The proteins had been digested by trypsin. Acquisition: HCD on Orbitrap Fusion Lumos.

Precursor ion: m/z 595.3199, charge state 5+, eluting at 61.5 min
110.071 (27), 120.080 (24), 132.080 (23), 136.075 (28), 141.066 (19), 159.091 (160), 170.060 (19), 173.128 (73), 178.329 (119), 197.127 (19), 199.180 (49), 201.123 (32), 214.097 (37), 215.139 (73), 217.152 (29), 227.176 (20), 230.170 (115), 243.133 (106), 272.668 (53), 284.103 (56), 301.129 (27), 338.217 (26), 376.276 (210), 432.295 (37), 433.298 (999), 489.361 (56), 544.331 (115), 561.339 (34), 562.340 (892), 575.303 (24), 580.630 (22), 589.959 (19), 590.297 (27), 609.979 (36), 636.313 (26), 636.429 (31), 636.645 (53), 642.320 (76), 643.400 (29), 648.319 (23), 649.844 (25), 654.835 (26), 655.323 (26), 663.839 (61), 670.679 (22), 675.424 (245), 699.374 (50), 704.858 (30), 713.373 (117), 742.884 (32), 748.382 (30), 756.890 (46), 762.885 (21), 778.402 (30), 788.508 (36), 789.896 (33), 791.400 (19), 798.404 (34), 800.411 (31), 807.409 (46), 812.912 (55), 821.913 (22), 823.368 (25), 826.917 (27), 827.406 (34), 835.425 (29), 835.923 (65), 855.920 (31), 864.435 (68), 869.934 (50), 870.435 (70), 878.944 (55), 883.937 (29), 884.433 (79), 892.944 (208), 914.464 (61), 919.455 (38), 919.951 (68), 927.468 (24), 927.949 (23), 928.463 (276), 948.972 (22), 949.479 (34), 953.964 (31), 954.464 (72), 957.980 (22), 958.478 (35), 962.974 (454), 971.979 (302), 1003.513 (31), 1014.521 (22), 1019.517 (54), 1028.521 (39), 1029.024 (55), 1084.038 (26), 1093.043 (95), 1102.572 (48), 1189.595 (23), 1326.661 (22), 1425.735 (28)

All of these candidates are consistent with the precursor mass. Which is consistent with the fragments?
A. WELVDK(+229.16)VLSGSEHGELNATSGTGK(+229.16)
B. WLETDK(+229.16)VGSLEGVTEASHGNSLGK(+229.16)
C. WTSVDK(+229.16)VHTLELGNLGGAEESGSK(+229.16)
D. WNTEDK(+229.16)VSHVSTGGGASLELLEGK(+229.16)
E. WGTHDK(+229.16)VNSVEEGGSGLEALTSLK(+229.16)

D = WNTEDK(+229.16)VSHVSTGGGASLELLEGK(+229.16).

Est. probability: 0.99
Fragment matches:
immonium H 110.07
immonium W 159.09
internal-SL-CO 173.13
internal-LL-CO 199.18
internal-SL 201.12
internal-LE-CO 215.14
y2++ 217.15
internal-LL 227.18
tag ion 230.17
internal-LE 243.13
y3-H2O++ 272.67
b2-NH3+ 284.10
b2+ 301.13
y4++ 338.22
y1+ 376.28
y2+ 433.30
y3-H2O+ 544.33
y3+ 562.34
b17+++ 648.32
b9-H2O++ 654.84
b9-NH3++ 655.32
b9++ 663.84
y4+ 675.42
b10-NH3++ 704.86
b10++ 713.37
b11-NH3++ 748.38
b11++ 756.89
y5+ 788.51
b12-H2O++ 798.40
b12++ 807.41
b13-H2O++ 826.92
b13-NH3++ 827.41
b13++ 835.92
b14-NH3++ 855.92
b14++ 864.44
b15-H2O++ 883.94
b15-NH3++ 884.43
b15++ 892.94
b16-H2O++ 919.46
b16-NH3++ 919.95
b16++ 928.46
b17-H2O++ 962.97
b17++ 971.98
b6+ 1003.51
b18-H2O++ 1019.52
b18++ 1028.52
b18++ 13C 1029.02
b19-H2O++ 1084.04
b19++ 1093.04
b7+ 1102.57
b8+ 1189.60
b9+ 1326.66
b10+ 1425.74